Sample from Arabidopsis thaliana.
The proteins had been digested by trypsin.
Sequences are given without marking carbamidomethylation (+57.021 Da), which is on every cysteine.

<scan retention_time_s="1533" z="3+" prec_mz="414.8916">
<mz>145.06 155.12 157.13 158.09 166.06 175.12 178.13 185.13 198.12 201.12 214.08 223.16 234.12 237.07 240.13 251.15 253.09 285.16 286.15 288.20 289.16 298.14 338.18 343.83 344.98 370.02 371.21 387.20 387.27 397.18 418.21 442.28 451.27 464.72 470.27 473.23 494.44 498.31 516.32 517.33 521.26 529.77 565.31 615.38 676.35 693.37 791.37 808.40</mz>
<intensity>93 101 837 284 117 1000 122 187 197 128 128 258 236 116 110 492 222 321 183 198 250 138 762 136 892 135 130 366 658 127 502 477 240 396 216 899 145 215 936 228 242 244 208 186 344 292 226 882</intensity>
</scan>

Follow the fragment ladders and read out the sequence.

Precursor m/z = 414.8916, charge = 3+, neutral mass = 1241.653 Da.

y-ion ladder, read starting at the C-terminus, from H2O plus a proton (19.018):
y1 175.12: +156.10 = R
y2 338.18: +163.06 = Y
y3 451.27: +113.09 = L/I
y4 565.31: +114.04 = N
y5 693.37: +128.06 = Q
y6 808.40: +115.03 = D
Step from the final y ion to the whole peptide (MH+): 434.26 = an unresolved gap

Partial sequence: (434.26 Da)DQNLYR. L stands for leucine or isoleucine, which have the same mass.

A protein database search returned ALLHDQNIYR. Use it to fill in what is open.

- ALLH: calculated 434.264, observed 434.26
Whole peptide: calculated 1241.652 Da, measured 1241.653.

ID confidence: high
Marked peaks:
175.12  y1
338.18  y2
451.27  y3
565.31  y4
693.37  y5
808.40  y6
473.23  y7^2
529.77  y8^2
185.13  b2
158.09  y1-NH3
791.37  y6-NH3
464.72  y7-NH3^2
521.26  y8-NH3^2
157.13  a2
223.16  internal LH-CO
251.15  internal LH
253.09  internal HD